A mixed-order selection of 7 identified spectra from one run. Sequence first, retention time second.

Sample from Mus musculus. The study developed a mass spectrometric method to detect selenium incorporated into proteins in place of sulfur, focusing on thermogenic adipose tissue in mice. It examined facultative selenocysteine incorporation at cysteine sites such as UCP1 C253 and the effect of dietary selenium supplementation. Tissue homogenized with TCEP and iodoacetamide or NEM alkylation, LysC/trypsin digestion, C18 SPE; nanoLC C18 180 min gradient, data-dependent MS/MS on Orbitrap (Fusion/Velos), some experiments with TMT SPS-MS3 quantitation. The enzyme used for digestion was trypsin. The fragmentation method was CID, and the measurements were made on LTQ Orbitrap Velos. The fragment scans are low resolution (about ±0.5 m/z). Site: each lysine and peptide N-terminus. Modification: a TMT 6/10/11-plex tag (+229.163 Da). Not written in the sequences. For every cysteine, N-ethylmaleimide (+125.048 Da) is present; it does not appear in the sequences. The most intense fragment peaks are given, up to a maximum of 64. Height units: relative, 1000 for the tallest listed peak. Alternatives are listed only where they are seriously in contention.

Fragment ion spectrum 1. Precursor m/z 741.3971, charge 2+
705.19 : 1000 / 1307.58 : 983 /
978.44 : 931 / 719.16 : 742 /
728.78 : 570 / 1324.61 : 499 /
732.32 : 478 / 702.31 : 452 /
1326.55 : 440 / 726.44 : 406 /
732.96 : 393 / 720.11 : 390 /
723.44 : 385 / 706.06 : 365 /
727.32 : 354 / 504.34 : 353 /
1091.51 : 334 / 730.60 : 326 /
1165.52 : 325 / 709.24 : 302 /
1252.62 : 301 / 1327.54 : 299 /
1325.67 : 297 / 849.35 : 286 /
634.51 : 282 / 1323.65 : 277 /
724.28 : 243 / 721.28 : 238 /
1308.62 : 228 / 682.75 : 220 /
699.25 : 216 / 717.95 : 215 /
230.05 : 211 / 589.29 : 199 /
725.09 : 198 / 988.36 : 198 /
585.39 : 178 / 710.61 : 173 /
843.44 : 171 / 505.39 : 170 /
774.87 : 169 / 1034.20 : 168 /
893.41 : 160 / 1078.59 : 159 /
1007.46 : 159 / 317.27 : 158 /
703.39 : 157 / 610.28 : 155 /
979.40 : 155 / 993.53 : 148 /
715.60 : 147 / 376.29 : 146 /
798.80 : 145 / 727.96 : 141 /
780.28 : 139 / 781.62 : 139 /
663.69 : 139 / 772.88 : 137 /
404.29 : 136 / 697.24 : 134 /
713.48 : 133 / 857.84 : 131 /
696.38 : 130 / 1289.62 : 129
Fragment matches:
780.28	y6
893.41	y7 +L
1007.46	y8 +N
1078.59	y9 +A
1165.52	y10 +S
404.29	b2 +SS
589.29	b4 +AN
702.31	b5 +L
849.35	b6 +F
978.44	b7 +E
1091.51	b8 +I
1307.58	b10 +TD
1289.62	b10-H2O
376.29	a2
317.27	b1 or y5++
504.34	y4 or y8++
732.32	p-H2O++
703.39	b5 isotope
979.40	b7 isotope
1308.62	b10 isotope
Peptide matches:
1. SSANLFEITDR (prob. 0.99)
RT: 43.9 min

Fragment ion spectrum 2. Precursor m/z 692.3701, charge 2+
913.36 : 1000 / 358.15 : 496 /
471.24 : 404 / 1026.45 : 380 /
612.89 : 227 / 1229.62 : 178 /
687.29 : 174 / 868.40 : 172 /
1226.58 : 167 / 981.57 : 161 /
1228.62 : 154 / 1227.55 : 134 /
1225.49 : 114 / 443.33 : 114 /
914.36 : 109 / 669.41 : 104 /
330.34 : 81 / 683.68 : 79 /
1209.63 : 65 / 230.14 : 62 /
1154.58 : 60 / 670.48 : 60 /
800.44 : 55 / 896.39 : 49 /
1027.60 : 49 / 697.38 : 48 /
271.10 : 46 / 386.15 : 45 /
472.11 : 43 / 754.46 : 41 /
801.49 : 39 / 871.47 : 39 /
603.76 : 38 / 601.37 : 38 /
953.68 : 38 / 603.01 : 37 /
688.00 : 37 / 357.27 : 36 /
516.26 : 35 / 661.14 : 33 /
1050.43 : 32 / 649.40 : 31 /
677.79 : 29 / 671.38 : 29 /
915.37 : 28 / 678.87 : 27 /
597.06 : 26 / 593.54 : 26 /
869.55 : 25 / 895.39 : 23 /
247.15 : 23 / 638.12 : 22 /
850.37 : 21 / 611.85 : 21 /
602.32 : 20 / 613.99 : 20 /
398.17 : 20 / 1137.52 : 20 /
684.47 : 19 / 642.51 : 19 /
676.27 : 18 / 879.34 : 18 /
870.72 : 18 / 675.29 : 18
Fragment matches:
516.26	y3 +ICR
687.29	y5 +GN
913.36	y7 +PE
1026.45	y8 +L
358.15	b1 +Q
471.24	b2 +L
697.38	b4 +PE
754.46	b5 +G
868.40	b6 +N
981.57	b7 +I
1209.63	b8 +C
386.15	y2-NH3
895.39	y7-H2O
896.39	y7-NH3
850.37	b6-H2O
330.34	a1
443.33	a2
669.41	a4
472.11	b2 isotope
869.55	b6 isotope
914.36	y7 isotope
1027.60	y8 isotope
Peptide matches:
1. QLPEGNICR (prob. 0.99)
RT: 31.5 min

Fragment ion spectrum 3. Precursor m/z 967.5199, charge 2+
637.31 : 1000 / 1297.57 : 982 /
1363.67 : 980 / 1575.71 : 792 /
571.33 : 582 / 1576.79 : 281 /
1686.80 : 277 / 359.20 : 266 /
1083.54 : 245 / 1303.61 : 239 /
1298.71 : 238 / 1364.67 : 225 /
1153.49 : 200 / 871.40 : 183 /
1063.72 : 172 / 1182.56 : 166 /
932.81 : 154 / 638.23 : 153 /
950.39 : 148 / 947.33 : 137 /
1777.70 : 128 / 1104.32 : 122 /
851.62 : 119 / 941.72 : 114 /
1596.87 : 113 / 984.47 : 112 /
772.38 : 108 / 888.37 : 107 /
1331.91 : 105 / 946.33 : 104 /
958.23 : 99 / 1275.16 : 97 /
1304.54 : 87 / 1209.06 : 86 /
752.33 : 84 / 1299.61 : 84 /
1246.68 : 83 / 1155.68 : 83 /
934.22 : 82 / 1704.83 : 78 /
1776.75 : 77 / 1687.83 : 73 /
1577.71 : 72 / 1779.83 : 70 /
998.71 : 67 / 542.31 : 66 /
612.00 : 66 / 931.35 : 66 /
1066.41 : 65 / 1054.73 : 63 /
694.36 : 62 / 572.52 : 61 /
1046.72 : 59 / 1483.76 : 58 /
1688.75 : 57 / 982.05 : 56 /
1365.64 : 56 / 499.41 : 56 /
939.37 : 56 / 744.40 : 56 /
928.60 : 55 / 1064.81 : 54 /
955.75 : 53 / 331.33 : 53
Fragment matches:
637.31	y4
752.33	y5 +D
851.62	y6 +V
950.39	y7 +V
1063.72	y8 +I
1363.67	y11 +SNV
1575.71	y13 +PD
359.20	b1 +E
571.33	b3 +PD
772.38	b5 +SN
871.40	b6 +V
984.47	b7 +I
1083.54	b8 +V
1182.56	b9 +V
1297.57	b10 +D
1483.76	b11 +W
1596.87	b12 +L
1046.72	y8-NH3
1066.41	b8-NH3
331.33	a1
744.40	a5
958.23	p-H2O++
572.52	b3 isotope
638.23	y4 isotope
1064.81	y8 isotope
1298.71	b10 isotope
1364.67	y11 isotope
1576.79	y13 isotope
Peptide matches:
1. EPDSNVIVVDWLYR (prob. 0.99)
RT: 100.1 min

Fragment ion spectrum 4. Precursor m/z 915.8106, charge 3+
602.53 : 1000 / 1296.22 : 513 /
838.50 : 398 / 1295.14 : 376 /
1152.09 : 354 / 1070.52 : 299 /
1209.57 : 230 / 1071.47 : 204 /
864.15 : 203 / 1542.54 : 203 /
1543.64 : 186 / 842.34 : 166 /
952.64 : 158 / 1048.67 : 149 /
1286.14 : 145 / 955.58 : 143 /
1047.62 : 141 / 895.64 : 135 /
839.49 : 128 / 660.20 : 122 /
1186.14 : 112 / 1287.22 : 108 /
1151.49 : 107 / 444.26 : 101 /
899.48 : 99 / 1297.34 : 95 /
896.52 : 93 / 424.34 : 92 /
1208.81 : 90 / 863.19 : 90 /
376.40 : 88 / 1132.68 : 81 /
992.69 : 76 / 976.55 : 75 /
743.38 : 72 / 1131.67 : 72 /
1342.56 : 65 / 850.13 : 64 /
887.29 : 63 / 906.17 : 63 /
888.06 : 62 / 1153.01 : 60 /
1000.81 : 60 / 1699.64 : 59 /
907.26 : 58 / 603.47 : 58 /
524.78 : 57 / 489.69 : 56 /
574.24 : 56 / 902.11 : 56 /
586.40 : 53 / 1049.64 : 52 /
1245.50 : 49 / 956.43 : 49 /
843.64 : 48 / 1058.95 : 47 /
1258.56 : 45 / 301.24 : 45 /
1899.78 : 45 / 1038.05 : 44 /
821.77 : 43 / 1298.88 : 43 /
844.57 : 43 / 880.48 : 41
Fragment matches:
376.40	y1 +K
424.34	y3++ +NK
976.55	y4 +E
1047.62	y5 +A
602.53	y7++ +GV
660.20	y8++ +D
838.50	y10++ +CE
952.64	y12++ +LD
1151.49	y15++ +CAV
1209.57	y16++ +D
444.26	b2 +VD
743.38	b4 +CA
842.34	b5 +V
955.58	b6 +L
1070.52	b7 +D
1542.54	b10 +CED
850.13	b12++ +GV
301.24	a1
956.43	b6 isotope
1071.47	b7 isotope
1543.64	b10 isotope
Peptide matches:
1. VDCAVLDCEDGVAENKK (prob. 0.99)
RT: 72.3 min

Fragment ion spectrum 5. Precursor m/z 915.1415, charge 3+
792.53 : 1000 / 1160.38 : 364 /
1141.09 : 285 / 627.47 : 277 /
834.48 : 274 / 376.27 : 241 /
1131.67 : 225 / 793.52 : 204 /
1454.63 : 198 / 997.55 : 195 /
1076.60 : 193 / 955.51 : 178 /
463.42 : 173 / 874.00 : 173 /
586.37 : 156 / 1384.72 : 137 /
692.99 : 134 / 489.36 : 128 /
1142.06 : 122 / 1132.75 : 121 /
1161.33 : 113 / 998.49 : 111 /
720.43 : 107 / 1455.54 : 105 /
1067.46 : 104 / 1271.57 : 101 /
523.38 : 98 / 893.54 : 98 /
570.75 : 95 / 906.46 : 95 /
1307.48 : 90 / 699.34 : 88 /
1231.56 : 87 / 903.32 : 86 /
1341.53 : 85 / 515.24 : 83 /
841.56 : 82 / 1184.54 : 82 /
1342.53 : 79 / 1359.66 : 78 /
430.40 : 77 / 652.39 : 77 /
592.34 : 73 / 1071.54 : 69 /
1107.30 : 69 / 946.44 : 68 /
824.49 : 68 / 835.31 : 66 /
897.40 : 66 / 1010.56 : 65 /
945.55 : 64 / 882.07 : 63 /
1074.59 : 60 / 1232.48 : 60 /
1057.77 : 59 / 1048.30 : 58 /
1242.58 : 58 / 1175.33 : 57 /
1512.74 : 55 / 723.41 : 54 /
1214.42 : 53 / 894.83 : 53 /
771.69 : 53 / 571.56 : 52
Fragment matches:
376.27	y1 +K
463.42	y2 +S
592.34	y3 +E
720.43	y4 +Q
834.48	y5 +N
997.55	y6 +Y
1160.38	y7 +Y
1231.56	y8 +A
1359.66	y9 +Q
430.40	b2 +AE
1071.54	b8
1271.57	b10 +SL
1384.72	b11 +L
692.99	b11++
1512.74	b12 +Q
792.53	b13++ +A
874.00	b14++ +Y
955.51	b15++ +Y
1076.60	b17++ +NQ
1141.09	b18++ +E
1184.54	b19++ +S
906.46	b7-H2O
627.47	b10-H2O++
946.44	b15-H2O++
1067.46	b17-H2O++
835.31	y5 isotope
998.49	y6 isotope
1161.33	y7 isotope
1232.48	y8 isotope
Peptide matches:
1. AEPGPQDFSLLQAYYNQESK (prob. 0.99)
RT: 89.1 min

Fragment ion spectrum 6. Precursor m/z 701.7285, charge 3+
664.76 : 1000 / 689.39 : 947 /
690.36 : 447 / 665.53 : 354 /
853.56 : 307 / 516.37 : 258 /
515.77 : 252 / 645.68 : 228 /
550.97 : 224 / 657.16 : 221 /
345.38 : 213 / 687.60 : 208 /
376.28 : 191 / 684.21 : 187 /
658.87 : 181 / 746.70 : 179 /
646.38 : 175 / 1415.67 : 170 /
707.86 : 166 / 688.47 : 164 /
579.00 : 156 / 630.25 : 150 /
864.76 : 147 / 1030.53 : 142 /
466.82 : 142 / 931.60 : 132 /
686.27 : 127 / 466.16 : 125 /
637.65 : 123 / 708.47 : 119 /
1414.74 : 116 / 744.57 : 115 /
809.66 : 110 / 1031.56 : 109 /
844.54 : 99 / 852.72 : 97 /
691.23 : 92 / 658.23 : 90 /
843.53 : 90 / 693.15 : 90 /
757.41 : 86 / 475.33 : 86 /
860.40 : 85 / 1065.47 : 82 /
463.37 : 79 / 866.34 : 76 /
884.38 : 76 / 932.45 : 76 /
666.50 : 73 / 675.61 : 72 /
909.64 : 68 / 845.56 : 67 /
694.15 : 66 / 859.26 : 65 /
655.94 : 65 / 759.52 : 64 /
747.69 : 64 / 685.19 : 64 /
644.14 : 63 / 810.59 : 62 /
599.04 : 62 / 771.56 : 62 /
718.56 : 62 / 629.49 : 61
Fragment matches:
376.28	y1 +K
463.37	y2 +S
689.39	y4 +PE
345.38	y4++
860.40	b6
931.60	b7 +A
466.16	b7++
1030.53	b8 +V
515.77	b8++
630.25	b9++ +C
1414.74	b11 +GV
707.86	b11++
864.76	b14++ +PES
771.56	y5-NH3
690.36	y4 isotope
932.45	b7 isotope
1031.56	b8 isotope
Peptide matches:
1. VVDGIFAVCGVPESK (prob. 0.99)
RT: 111.3 min

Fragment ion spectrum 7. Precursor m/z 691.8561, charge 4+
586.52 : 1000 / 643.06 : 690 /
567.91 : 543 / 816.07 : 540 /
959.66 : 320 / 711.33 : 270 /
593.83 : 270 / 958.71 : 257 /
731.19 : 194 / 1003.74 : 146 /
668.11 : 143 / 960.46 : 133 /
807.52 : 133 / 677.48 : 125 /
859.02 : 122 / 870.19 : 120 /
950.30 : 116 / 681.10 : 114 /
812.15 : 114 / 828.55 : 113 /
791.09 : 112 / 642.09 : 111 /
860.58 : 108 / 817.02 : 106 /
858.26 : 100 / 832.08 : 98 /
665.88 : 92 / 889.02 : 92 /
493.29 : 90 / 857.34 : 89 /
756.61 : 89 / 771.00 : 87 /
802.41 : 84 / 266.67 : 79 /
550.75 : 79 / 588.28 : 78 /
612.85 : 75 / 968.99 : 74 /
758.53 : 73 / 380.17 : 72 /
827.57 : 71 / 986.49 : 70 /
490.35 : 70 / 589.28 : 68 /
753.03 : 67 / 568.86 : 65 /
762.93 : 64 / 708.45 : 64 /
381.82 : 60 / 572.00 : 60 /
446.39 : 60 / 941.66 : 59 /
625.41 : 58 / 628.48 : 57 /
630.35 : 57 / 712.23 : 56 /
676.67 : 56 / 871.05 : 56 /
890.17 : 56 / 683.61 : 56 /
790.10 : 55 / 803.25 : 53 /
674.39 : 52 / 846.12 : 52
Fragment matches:
567.91	y9++
625.41	y10++ +D
812.15	y13++ +PFE
593.83	y14+++ +R
630.35	b3 +DWV
986.49	b6 +QLD
572.00	b7++ +R
816.07	b11++
1003.74	b14++ +FID
832.08	b18+++
857.34	y7-NH3
Peptide matches:
1. DWVQLDRPFEDFIDRETTPR (prob. 0.99)
RT: 94.4 min